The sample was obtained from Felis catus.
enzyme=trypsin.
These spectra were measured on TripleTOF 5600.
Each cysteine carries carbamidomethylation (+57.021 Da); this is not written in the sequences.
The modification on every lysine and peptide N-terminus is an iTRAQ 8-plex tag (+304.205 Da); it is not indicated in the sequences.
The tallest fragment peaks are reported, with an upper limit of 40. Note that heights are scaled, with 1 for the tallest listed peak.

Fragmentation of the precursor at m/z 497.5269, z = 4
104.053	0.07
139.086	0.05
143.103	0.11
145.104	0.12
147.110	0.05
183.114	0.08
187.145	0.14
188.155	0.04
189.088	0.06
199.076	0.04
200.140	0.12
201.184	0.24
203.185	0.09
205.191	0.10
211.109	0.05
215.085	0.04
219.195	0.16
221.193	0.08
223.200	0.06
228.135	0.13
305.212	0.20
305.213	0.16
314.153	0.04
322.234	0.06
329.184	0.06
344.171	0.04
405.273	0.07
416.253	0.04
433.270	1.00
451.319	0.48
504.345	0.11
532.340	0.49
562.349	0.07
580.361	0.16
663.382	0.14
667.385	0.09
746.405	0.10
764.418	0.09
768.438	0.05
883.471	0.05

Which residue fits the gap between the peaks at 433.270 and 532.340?
Gap 99.070: valine (V), residue mass 99.068.

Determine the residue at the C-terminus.
Lysine, written K.

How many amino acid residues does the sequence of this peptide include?
Number of residues: 12.

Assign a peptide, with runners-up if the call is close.
QVMTLNLDTSEK
Assignment confidence: very high

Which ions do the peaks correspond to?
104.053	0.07 imm M
139.086	0.05 ?
143.103	0.11 ?
145.104	0.12 ?
147.110	0.05 ?
183.114	0.08 ?
187.145	0.14 ?
188.155	0.04 ?
189.088	0.06 TS internal
199.076	0.04 ?
200.140	0.12 LN-CO internal
201.184	0.24 ?
203.185	0.09 ?
205.191	0.10 ?
211.109	0.05 ?
215.085	0.04 ?
219.195	0.16 ?
221.193	0.08 ?
223.200	0.06 ?
228.135	0.13 LN internal
305.212	0.20 ?
305.213	0.16 cleaved tag
314.153	0.04 ?
322.234	0.06 ?
329.184	0.06 TLN internal
344.171	0.04 ?
405.273	0.07 a1
416.253	0.04 ?
433.270	1.00 b1
451.319	0.48 y1
504.345	0.11 a2
532.340	0.49 b2
562.349	0.07 y2-H2O
580.361	0.16 y2
663.382	0.14 b3
667.385	0.09 y3
746.405	0.10 b4-H2O
764.418	0.09 b4
768.438	0.05 y4
883.471	0.05 y5

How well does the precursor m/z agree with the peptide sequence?
The calculated m/z is 497.5302, so the error is -6.6 ppm.

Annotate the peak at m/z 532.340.
Peak m/z 532.340 -> b2: the first 2 residues (QV), charge 1+.

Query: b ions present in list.
b1, b2, b3 and b4.